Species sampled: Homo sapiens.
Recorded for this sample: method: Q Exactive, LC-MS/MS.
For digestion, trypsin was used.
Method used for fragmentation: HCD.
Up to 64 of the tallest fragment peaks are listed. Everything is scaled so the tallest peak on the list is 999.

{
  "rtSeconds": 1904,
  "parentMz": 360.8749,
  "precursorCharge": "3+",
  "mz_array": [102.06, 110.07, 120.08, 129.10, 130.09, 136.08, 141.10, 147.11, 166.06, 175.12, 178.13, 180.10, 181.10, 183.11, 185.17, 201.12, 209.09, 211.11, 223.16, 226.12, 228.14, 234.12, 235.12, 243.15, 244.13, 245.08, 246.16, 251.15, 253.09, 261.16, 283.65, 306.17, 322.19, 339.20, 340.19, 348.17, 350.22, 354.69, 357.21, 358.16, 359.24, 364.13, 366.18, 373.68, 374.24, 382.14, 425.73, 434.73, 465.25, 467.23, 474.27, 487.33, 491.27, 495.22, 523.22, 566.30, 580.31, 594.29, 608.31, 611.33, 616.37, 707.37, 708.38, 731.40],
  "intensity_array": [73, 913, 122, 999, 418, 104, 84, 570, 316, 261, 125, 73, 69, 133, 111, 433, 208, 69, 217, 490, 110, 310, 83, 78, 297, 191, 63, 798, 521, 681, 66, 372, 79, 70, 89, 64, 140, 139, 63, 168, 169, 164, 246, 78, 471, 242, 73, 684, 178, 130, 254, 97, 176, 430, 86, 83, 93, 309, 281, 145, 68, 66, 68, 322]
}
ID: VLHDEILNK (confidence 99%)
Chemical formula: C48H81N13O15
Explained intensity: 54%
Bonds covered: 8 of 8
Protein: UDP-N-acetylglucosamine transporter (SLC35A3, Q9Y2D2)
Neutral mass: 1079.603 Da
Residues the ladder does not order: none
Annotation: E immonium = 102.06, H immonium = 110.07, y(1)-H2O = 129.10, y(1)-NH3 = 130.09, y(1) = 147.11, a(2) = 185.17, y(2)-H2O = 243.15, y(2)-NH3 = 244.13, y(2) = 261.16, b(3) = 350.22, y(3)-NH3 = 357.21, internal DEI = 358.16, internal HDE-H2O = 364.13, internal LHD = 366.18, y(3) = 374.24, internal HDE = 382.14, y(7)-H2O(2+) = 425.73, y(7)(2+) = 434.73, b(4) = 465.25, y(4) = 487.33, y(8)(2+) = 491.27, internal LHDE = 495.22, a(5) = 566.30, b(5) = 594.29, y(5) = 616.37, b(6) = 707.37, y(6) = 731.40